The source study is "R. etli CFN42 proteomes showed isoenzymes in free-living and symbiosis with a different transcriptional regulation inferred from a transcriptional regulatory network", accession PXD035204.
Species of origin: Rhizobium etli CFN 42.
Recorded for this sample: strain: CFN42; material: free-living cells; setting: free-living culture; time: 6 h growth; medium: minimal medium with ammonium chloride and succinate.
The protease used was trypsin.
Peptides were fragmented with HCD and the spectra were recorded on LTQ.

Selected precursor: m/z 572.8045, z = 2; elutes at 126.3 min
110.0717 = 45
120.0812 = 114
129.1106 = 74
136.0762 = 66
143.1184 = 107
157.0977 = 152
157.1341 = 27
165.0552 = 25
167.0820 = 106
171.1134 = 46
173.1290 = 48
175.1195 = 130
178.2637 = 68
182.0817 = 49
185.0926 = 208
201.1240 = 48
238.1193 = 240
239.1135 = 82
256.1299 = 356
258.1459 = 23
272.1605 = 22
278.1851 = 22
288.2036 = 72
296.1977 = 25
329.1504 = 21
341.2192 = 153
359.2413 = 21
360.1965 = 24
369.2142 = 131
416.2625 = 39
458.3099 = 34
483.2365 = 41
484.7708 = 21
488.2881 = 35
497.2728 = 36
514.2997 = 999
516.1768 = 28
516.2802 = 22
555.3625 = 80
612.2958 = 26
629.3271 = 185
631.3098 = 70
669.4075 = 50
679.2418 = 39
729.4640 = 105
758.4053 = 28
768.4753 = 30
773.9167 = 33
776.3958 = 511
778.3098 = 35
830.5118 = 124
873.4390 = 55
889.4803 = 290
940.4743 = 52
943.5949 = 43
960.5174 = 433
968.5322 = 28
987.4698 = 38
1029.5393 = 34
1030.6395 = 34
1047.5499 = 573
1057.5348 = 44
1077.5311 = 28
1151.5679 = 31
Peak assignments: 120.0812 Imm-F, 157.0977 a2, 167.0820 b2-H2O, 175.1195 y1, 185.0926 b2, 238.1193 b3-H2O, 256.1299 b3, 272.1605 int SAL, 341.2192 a4, 369.2142 b4, 488.2881 a5, 497.2728 y4-NH3, 514.2997 y4, 516.2802 b5, 612.2958 y5-NH3, 629.3271 y5, 631.3098 b6, 776.3958 y6, 889.4803 y7, 960.5174 y8, 1029.5393 y9-H2O, 1047.5499 y9
Top hit: PSALFDPLER
How sure: 99%
Chemical formula: C52H81N13O16; Calculated monoisotopic mass: 1143.5924 Da; Error: +1.8 ppm; Backbone bonds with an ion: 7 of 9; Source protein: Xanthine dehydrogenase protein (xdhA, Q2K5J6); Protein positions: 165-174; Observed mass: 1143.594 Da